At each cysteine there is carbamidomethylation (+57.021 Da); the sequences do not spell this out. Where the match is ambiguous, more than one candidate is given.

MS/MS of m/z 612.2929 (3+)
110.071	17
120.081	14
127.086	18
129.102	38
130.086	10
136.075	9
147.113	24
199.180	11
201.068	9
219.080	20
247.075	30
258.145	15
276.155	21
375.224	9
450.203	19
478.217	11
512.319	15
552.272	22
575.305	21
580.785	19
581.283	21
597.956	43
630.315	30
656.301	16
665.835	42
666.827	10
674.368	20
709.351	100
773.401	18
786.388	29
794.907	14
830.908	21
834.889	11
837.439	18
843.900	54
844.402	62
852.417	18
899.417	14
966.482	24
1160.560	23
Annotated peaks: y1 +K 147.11, y2 +E 276.16, y3 +V 375.22, y5 +AE 575.31, y6 +V 674.37, y7 +Y 837.44, y8 +E 966.48, y9++ +H 552.27, y10 +G 1160.56, y10++ 580.79, y11++ +V 630.32, y12++ +A 665.84, y13++ +S 709.35, y14++ +K(carb) 794.91, y15++ +D 852.42, b2 +MD 247.08, y1-H2O 129.10, y1-NH3 130.09, y2-H2O 258.15, y14-NH3++ 786.39, y15-NH3++ 843.90, a2 219.08, immonium H 110.07, immonium Y 136.08, y10++ iso1 581.28, y15-NH3++ iso1 844.40
Best candidate: MDK(carb)SAVGHEYVAEVEK
Match probability: 90%
Formula: C78H123N21O28S | Calculated monoisotopic mass: 1833.8567 Da | Matched intensity: 76% | Backbone bonds with an ion: 14 of 15 | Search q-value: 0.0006 | Protein: Hematopoietic lineage cell-specific protein (HCLS1, P14317) | Location: 94-109 | Precursor neutral mass: 1833.857 Da | Stretches of unproven order: A12-E13

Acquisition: Sample species: Homo sapiens. Sample details: material: colon biopsy tissue; clinical group: severe ulcerative colitis; treatment: none (no infliximab history). enzyme=trypsin. How were the spectra acquired? On Orbitrap Exploris 480, using HCD.